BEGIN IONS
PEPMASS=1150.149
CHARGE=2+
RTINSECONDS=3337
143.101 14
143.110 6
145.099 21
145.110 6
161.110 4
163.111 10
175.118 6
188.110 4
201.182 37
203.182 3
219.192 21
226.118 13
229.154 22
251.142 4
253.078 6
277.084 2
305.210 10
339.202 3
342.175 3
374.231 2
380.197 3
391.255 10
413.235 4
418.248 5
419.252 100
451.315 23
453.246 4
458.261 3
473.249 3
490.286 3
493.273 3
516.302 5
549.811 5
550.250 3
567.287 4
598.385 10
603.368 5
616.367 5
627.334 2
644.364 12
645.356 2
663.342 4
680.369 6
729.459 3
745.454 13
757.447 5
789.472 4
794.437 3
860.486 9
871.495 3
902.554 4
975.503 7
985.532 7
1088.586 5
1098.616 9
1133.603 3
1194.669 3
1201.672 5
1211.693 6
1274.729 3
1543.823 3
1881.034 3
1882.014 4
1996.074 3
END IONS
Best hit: [iTRAQ8plex]-NPQLNNLLIDDFFK[iTRAQ8plex]
Estimated confidence: 99%
Also possible: none close
Mods: an iTRAQ 8-plex tag on the N-terminus and an iTRAQ 8-plex tag on K14 | Monoisotopic mass: 2298.2833 Da | Explained intensity: 55% | Bond coverage: 13 of 13 | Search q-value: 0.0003 | Taxon: Penaeus vannamei | Neutral mass: 2298.283 Da | Order not shown by the fragments: none
Peaks accounted for:
451.315: y1
598.385: y2
745.454: y3
860.486: y4
975.503: y5
1088.586: y6
1201.672: y7
1881.034: y13
419.252: b1
516.302: b2
644.364: b3
757.447: b4
871.495: b5
985.532: b6
1098.616: b7
1211.693: b8
627.334: b3-NH3
1194.669: b8-NH3
391.255: a1
616.367: a3
226.118: PQ internal
339.202: PQL internal
342.175: LNN internal
453.246: PQLN internal
567.287: PQLNN internal
680.369: PQLNNL internal
305.210: tag ion

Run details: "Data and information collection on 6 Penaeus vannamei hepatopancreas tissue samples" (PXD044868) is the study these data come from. The sample material stems from Penaeus vannamei. Sample details: material: hepatopancreas; treatment: white spot syndrome virus infection; time: 12 h post infection. Digested with trypsin. The peptides were measured on Q Exactive HF.